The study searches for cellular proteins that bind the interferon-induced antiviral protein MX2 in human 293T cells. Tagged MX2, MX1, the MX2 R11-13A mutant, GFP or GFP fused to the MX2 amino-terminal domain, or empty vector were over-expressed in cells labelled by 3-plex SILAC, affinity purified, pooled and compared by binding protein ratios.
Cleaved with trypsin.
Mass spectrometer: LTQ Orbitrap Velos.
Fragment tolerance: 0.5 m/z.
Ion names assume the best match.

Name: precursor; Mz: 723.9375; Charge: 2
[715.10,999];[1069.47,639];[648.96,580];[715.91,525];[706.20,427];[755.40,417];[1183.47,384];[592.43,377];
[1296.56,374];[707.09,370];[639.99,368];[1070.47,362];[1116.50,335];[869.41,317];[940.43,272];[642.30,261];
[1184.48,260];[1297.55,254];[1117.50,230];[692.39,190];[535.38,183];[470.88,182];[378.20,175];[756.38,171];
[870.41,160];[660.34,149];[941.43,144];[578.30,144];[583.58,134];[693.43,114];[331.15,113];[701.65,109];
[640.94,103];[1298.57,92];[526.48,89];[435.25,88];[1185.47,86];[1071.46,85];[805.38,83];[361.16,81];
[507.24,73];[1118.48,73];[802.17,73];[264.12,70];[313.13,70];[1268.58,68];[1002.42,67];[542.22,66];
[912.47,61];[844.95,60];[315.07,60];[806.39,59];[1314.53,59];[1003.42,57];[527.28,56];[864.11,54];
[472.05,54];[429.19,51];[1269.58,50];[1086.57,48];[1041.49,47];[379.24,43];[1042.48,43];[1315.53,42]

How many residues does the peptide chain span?
The peptide has 13 residues.

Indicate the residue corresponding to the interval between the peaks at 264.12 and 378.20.
The gap comes to 114.08. The residue that fits is asparagine (N), residue mass 114.04.

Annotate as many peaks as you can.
{"264.12": "y_2 +LK(+4)", "378.20": "y_3 +N", "507.24": "y_4 +E", "578.30": "y_5 +A", "692.39": "y_6 +N", "805.38": "y_7 +I", "1116.50": "y_10 +PTI", "639.99": "y_11++ +R(+6)", "331.15": "b_3 +APR(+6)", "642.30": "b_6 +PTI", "755.40": "b_7 +I", "869.41": "b_8 +N", "435.25": "b_8++", "940.43": "b_9 +A", "470.88": "b_9++", "1069.47": "b_10 +E", "535.38": "b_10++", "1183.47": "b_11 +N", "592.43": "b_11++", "1296.56": "b_12 +L", "648.96": "b_12++", "361.16": "y_3-NH3", "1002.42": "y_9-NH3", "313.13": "b_3-H2O", "912.47": "a_9", "1041.49": "a_10", "1268.58": "a_12", "715.10": "p-H2O++", "379.24": "y_3 13C", "756.38": "b_7 13C", "870.41": "b_8 13C", "941.43": "b_9 13C", "1070.47": "b_10 13C", "1117.50": "y_10 13C", "1184.48": "b_11 13C", "1297.55": "b_12 13C"}

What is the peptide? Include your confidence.
APR(+6)PTIINAENLK(+4)
Confidence in the match: very strong, 99%